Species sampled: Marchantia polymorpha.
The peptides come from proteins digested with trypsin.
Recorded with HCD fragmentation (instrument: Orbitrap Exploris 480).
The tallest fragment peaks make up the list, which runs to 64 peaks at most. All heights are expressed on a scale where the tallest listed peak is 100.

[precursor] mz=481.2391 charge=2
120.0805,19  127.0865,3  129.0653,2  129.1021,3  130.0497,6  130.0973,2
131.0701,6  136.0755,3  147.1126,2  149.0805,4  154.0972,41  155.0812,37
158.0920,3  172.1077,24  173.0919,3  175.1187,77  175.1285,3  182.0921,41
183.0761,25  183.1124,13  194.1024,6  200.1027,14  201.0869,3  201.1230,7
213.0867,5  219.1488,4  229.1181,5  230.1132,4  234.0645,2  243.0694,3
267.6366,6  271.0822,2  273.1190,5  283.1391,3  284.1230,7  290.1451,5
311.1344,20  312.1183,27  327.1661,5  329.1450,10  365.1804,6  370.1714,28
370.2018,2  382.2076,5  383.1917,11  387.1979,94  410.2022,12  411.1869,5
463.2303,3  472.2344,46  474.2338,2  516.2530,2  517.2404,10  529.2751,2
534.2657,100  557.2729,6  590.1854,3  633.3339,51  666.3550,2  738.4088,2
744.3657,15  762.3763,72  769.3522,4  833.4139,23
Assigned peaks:
y1	175.1187
y2	290.1451
y3	387.1979
y4	534.2657
y4++	267.6366
y5	633.3339
y6	762.3763
y7	833.4139
b2	200.1027
b3	329.1450
y1-NH3	158.0920
y2-NH3	273.1190
y3-NH3	370.1714
y4-H2O	516.2530
y4-NH3	517.2404
y6-H2O	744.3657
b2-H2O	182.0921
b2-NH3	183.0761
b3-H2O	311.1344
b3-NH3	312.1183
b4-H2O	410.2022
b4-NH3	411.1869
b5-H2O	557.2729
b7-H2O	769.3522
a2	172.1077
prec-H2O++	472.2344
int AE-CO	173.0919
int AE	201.0869
int EV-CO	201.1230
int PD	213.0867
int EV	229.1181
imm F	120.0805
First choice: QAEVFPDR
Estimated probability: 99%
Competing matches: none close
Mods: none; Intensity explained: 79%; Neutral mass: 960.464 Da